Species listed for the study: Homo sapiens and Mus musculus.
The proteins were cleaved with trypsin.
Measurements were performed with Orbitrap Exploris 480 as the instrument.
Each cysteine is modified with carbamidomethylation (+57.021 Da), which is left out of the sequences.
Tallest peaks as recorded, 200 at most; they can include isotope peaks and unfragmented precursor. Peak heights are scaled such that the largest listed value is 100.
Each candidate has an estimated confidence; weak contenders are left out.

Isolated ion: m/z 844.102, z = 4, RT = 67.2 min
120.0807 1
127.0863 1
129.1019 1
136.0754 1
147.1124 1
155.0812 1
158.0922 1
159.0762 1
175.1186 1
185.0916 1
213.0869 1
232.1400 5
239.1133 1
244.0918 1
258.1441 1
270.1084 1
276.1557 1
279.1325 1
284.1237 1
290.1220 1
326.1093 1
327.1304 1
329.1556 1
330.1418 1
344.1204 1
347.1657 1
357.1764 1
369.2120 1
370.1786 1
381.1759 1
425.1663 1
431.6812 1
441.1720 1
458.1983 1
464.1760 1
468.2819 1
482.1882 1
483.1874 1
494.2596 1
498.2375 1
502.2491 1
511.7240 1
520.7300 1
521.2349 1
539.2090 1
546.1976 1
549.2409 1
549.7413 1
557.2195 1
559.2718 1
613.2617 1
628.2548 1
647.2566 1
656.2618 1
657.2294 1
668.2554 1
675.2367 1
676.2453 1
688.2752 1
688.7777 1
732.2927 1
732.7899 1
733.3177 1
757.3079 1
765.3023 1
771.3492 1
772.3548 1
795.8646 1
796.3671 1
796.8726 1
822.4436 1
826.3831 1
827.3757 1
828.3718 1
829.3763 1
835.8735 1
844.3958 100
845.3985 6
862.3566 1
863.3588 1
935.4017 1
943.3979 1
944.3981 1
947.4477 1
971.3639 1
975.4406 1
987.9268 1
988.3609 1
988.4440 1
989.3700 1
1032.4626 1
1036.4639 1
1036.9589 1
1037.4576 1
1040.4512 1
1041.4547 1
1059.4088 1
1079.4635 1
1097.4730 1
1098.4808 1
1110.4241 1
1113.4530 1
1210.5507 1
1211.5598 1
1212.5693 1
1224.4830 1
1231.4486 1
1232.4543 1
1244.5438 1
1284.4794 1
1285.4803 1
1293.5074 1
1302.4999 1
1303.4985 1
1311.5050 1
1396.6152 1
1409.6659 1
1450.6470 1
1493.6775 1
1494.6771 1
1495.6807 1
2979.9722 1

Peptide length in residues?
36 amino acid residues.

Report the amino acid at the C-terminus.
Lysine, K.

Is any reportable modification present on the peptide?
No.

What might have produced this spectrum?
GGGGDMAEPSEAGDAPPDDGPPGELGPDGPDGPEEK
ID confidence: firm
Runners-up: n/a

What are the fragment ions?
129.1019	y1-H2O
147.1124	y1
244.0918	internal AGD
258.1441	y2-H2O
270.1084	internal DGP
276.1557	y2
284.1237	internal DAP
326.1093	b5-H2O
327.1304	internal GPDG
344.1204	b5
357.1764	internal GELG
381.1759	internal DAPP
425.1663	internal PPDD
482.1882	internal PPDDG
483.1874	internal PPDDG iso1
494.2596	internal PPGEL
502.2491	y4
511.7240	y10-H2O 2+
520.7300	y10 2+
521.2349	y10 2+ iso1
539.2090	internal PDGPDG
546.1976	b7
549.2409	y11 2+
549.7413	y11 2+ iso1
557.2195	internal PSEAGD
559.2718	y5
657.2294	b8-H2O
675.2367	b8
676.2453	b8 iso1
771.3492	y7
772.3548	y7 iso1
795.8646	y16 2+
796.3671	y16 2+ iso1
796.8726	y16 2+ iso2
828.3718	y8
829.3763	y8 iso1
943.3979	y9
944.3981	y9 iso1
987.9268	y20 2+
988.3609	b11
989.3700	b11 iso1
1036.4639	y21 2+
1036.9589	y21 2+ iso1
1037.4576	y21 2+ iso2
1040.4512	y10
1041.4547	y10 iso1
1059.4088	b12
1079.4635	y11-H2O
1097.4730	y11
1098.4808	y11 iso1
1210.5507	y12
1211.5598	y12 iso1
1212.5693	y12 iso2
1231.4486	b14
1232.4543	b14 iso1
1284.4794	b15-H2O
1285.4803	b15-H2O iso1
1302.4999	b15
1303.4985	b15 iso1
1396.6152	y14
1493.6775	y15
1494.6771	y15 iso1
1495.6807	y15 iso2

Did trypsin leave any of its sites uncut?
There are none.

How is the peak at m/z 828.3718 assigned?
The peak at m/z 828.3718 is the ion y8, which here means the last 8 residues (GPDGPEEK), charge 1+.

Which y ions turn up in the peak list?
y1, y2, y4, y5, y7, y8, y9, y10, y11, y12, y14, y15, y16, y20 and y21.